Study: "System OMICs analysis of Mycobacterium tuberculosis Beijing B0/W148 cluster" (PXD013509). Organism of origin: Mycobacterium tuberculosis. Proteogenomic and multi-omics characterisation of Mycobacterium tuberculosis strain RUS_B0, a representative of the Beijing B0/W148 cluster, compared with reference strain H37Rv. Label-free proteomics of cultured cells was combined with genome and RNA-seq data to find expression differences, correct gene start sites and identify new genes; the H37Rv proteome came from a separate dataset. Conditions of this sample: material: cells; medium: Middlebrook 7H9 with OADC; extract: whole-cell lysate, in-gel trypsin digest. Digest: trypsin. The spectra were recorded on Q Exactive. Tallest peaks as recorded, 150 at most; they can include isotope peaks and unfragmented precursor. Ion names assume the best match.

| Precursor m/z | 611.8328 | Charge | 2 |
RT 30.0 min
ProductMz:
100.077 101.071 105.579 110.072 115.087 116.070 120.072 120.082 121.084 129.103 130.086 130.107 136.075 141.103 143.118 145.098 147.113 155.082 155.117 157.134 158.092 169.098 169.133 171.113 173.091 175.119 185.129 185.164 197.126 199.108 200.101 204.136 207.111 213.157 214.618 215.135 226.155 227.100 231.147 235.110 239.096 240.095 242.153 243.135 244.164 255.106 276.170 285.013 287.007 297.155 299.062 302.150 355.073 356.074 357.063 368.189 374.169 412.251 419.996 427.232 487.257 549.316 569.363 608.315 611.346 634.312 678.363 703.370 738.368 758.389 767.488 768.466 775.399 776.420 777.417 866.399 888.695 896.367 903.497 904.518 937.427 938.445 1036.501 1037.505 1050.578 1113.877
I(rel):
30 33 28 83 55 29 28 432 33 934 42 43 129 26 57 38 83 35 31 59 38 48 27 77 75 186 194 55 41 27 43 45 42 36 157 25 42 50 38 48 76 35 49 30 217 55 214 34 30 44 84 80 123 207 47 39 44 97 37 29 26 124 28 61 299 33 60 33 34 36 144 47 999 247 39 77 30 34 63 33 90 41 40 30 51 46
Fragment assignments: {"175.119": "y1", "549.316": "y4", "678.363": "y5", "775.399": "y6", "903.497": "y7", "1050.578": "y8", "173.091": "b2", "158.092": "y1-NH3", "758.389": "y6-NH3", "155.082": "b2-H2O", "302.150": "b3-H2O", "145.098": "a2", "374.169": "internal PEF", "487.257": "internal PEFI", "120.082": "imm. F", "121.084": "imm. F M+1"}
Suggested sequence: ATFKPEFINR
Certainty: 0.99
Not ruled out: none close
Formula: C57H87N15O15
Calculated monoisotopic mass: 1221.6506 Da
Intensity explained: 30%
Bonds covered: 6 of 9
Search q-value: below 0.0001
From protein: Chaperone protein ClpB (clpB, P9WPD1)
Residues: 737-746
Measured neutral mass: 1221.651 Da
Residues the ladder does not order: A1-T2, F7-N9